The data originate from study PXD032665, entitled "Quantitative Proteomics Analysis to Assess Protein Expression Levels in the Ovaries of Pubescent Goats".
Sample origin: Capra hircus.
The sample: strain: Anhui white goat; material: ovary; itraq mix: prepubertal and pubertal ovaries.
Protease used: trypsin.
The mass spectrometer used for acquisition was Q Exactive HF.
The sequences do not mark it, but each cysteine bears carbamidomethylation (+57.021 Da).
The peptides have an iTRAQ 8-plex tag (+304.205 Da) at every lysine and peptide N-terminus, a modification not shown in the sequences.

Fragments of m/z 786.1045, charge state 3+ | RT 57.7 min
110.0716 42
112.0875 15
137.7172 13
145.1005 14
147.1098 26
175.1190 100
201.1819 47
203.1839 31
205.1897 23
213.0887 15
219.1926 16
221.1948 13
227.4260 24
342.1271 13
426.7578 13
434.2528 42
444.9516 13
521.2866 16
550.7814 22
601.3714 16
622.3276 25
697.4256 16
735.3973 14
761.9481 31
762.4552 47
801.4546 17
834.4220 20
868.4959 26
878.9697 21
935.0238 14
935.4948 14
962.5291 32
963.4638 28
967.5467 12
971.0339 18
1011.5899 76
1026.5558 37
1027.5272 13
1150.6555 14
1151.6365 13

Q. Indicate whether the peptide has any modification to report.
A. No modification to report.

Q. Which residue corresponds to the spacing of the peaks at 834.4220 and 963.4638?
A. Taking the difference yields 129.0418, in agreement with glutamate (E), residue mass 129.0426.

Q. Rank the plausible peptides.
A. ESTPDELLRPLAELALER
Est. probability: 99%

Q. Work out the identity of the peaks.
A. 112.0875 -> immonium R-17, 175.1190 -> y1, 213.0887 -> int(PD), 434.2528 -> b1, 521.2866 -> b2, 601.3714 -> y5, 622.3276 -> b3, 697.4256 -> y12(2+), 761.9481 -> y13(2+), 762.4552 -> y13(2+) isotope, 801.4546 -> y7, 834.4220 -> b5, 935.0238 -> b14(2+), 963.4638 -> b6, 1011.5899 -> y9, 1150.6555 -> y10-17

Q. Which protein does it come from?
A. NLR family member X1 (NHERF4, A0A8C2R1B0), residues 117 to 134; the same sequence is also encoded elsewhere (other genes: 1).

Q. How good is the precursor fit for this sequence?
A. -1.5 ppm, based on a calculated m/z of 786.1057.

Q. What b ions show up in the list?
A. b1, b2, b3, b5, b6 and b14.